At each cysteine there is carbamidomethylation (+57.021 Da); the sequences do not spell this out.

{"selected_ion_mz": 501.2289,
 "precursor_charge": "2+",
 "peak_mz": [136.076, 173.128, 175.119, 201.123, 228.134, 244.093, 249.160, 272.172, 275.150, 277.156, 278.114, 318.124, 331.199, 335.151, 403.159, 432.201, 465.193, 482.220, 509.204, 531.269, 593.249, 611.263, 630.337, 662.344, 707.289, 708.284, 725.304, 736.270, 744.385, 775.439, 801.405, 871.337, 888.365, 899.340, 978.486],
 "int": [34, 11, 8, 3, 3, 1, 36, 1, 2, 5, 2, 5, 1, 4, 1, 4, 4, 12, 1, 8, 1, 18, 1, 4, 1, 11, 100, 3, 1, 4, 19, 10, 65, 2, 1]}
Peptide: IYNEFCR
Posterior probability: 99%
Precursor error: -0.4 ppm
Share of listed intensity explained: 82%
Measured neutral mass: 1000.443 Da
Order taken from the database: none
Assigned peaks: 136.076 imm Y; 175.119 y1; 244.093 internal NE; 249.160 a2; 277.156 b2; 278.114 internal YN; 318.124 y2-NH3; 335.151 y2; 465.193 y3-NH3; 482.220 y3; 593.249 y4-H2O; 611.263 y4; 707.289 y5-H2O; 708.284 y5-NH3; 725.304 y5; 871.337 y6-NH3; 888.365 y6

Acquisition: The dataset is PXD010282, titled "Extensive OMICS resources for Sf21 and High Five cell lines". Species listed for the study: Spodoptera frugiperda and Trichoplusia ni. Sample conditions: strain: High Five; material: cells; extract: tryptic peptides, high pH reversed-phase prefractionated; method: MaxQuant Andromeda peak list, HCD FTMS. Protease: trypsin. These are deconvoluted peaks, so an ion of higher charge, the precursor included, can appear at its 1+ m/z.